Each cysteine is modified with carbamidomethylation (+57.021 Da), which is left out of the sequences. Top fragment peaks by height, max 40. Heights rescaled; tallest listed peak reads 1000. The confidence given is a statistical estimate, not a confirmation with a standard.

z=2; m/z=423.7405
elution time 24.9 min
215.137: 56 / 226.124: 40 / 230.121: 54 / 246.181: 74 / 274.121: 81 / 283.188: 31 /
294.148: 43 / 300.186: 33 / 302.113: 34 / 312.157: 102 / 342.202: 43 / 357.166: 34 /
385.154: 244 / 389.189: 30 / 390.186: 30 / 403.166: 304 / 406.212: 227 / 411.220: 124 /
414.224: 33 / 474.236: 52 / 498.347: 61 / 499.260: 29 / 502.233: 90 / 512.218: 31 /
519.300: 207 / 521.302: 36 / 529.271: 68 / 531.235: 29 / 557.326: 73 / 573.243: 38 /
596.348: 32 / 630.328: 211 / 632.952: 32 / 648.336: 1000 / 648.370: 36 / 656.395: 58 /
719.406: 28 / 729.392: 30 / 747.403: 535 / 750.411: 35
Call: VVELCVK
ID confidence: near certain
Other candidates: none
Chemical formula: C37H67N9O11S
Calculated monoisotopic mass: 845.4681 Da
Error: -1.9 ppm
Share of listed intensity explained: 72%
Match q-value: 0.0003
Source protein: 4-hydroxy-tetrahydrodipicolinate synthase (dapA, Q9A900)
Location: 62-68
Residues the ladder does not order: V6-K7
Ions assigned: y(2) = 246.181; internal LC = 274.121; a(3) = 300.186; internal VEL = 342.202; internal ELC-18 = 385.154; y(3)-17 = 389.189; internal ELC = 403.166; y(3) = 406.212; internal VELC = 502.233; y(4) = 519.300; y(5)-18 = 630.328; y(5) = 648.336; y(6)-18 = 729.392; y(6) = 747.403

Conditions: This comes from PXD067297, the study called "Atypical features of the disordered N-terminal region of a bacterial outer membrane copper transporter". The sample material stems from Caulobacter vibrioides NA1000. The sample: strain: NA1000; medium: PYE. Protease: trypsin. Note that the instrument was timsTOF Pro.